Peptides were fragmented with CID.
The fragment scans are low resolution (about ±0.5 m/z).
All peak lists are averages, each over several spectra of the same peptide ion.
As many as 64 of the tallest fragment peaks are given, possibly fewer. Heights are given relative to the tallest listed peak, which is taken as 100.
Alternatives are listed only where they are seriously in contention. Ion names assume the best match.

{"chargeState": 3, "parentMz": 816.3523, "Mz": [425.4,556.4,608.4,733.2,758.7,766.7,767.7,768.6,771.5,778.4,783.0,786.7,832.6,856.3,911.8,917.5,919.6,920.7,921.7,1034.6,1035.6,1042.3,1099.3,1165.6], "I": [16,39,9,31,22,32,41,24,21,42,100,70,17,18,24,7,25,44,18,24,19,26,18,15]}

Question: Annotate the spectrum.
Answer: 425.4 y3+ | 556.4 y4+ | 832.6 y6+ | 919.6 y7+ | 1034.6 y8+ | 1165.6 y9+ | 856.3 y13++ | 920.7 y14++ | 1042.3 y16++ | 1099.3 y17++ | 733.2 y17+++ | 608.4 b5+ | 758.7 b18+++ | 1035.6 y8+ iso1

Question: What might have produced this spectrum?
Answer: YSNNEEC[+57.0215]KEQMDSYLMHLR (99%)

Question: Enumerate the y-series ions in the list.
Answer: y3, y4, y6, y7, y8, y9, y13, y14, y16 and y17.

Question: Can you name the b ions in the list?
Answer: b5 and b18.

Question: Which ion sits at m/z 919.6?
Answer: The ion y7+ accounts for m/z 919.6: the last 7 residues (SYLMHLR), charge 1+.